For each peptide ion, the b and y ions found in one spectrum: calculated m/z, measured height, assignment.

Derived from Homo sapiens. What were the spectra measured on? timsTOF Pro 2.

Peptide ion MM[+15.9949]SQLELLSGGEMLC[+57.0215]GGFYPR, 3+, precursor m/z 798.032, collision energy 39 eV
272.172: 1124 [y2]
279.083: 3821 [b2]
428.692: 7192 [y7^2]
435.235: 8091 [y3]
494.174: 1349 [b4]
582.303: 2698 [y4]
607.258: 7192 [b5]
615.276: 4719 [y10^2]
639.325: 6182 [y5]
672.297: 5396 [y12^2]
696.346: 4832 [y6]
736.300: 6968 [b6]
849.384: 6182 [b7]
856.377: 6069 [y7]
962.469: 1124 [b8]
969.461: 10000 [y8]
1100.502: 4944 [y9]
1229.544: 2922 [y10]
1292.586: 1236 [b12]
1343.587: 4719 [y12]
1423.627: 1124 [b13]
1430.619: 6069 [y13]

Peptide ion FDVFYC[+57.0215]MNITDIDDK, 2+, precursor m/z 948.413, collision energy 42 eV
262.140: 1812 [y2]
263.103: 1812 [b2]
362.171: 10000 [b3]
377.167: 3938 [y3]
490.251: 3149 [y4]
509.239: 5669 [b4]
605.278: 4172 [y5]
672.303: 2520 [b5]
706.325: 7637 [y6]
819.409: 3857 [y7]
933.452: 1812 [y8]
963.374: 1812 [b7]
1064.493: 6694 [y9]
1190.501: 866 [b9]
1224.524: 4568 [y10]
1387.587: 6694 [y11]
1534.655: 2598 [y12]
1633.724: 787 [y13]
1634.687: 1654 [b13]

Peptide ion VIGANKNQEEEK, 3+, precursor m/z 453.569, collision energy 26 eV
405.198: 3289 [y3]
509.744: 10000 [y8^2]
573.773: 5205 [y10^2]
662.299: 3289 [y5]
776.342: 1370 [y6]
1018.480: 1644 [y8]

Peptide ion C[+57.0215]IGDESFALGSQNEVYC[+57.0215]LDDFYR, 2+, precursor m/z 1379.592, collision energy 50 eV
338.182: 2278 [y2]
446.170: 6533 [b4]
485.251: 2278 [y3]
575.213: 990 [b5]
715.305: 3665 [y5]
880.351: 2079 [b8]
988.419: 1089 [y7]
993.435: 2773 [b9]
1050.456: 1188 [b10]
1151.483: 2476 [y8]
1250.551: 4753 [y9]
1265.547: 2278 [b12]
1379.590: 10000 [b13]
1379.594: 8120 [y10]
1508.632: 990 [b14]
1607.701: 2278 [b15]

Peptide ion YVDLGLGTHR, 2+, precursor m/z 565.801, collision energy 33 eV
312.178: 4060 [y2]
378.166: 5347 [b3]
413.226: 3862 [y3]
470.247: 4951 [y4]
491.250: 3169 [b4]
548.271: 6831 [b5]
583.331: 6040 [y5]
640.353: 10000 [y6]
661.356: 1089 [b6]
753.437: 4556 [y7]
868.464: 4851 [y8]
967.532: 4653 [y9]

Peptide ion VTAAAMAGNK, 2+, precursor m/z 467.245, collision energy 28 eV
318.177: 10000 [y3]
389.214: 4902 [y4]
520.255: 2157 [y5]
591.292: 4314 [y6]
662.329: 1960 [y7]
733.366: 8433 [y8]

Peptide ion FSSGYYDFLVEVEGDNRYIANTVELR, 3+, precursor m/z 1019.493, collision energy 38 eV
542.225: 10000 [b5]
674.870: 9512 [y11^2]
705.288: 7197 [b6]
760.894: 3660 [y13^2]
820.315: 5732 [b7]
939.471: 6221 [y16^2]
967.383: 1464 [b8]
989.005: 6099 [y17^2]
1045.547: 1219 [y18^2]
1176.595: 2927 [y20^2]
1258.127: 4878 [y21^2]
1339.658: 5122 [y22^2]
1368.169: 2805 [y23^2]
1407.647: 4634 [b12]
1411.685: 1830 [y24^2]
1455.201: 3171 [y25^2]
1536.689: 7075 [b13]

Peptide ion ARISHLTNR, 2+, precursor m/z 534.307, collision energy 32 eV
390.210: 10000 [y3]
503.294: 3086 [y4]
640.353: 2964 [y5]
678.405: 1235 [b6]
840.469: 6050 [y7]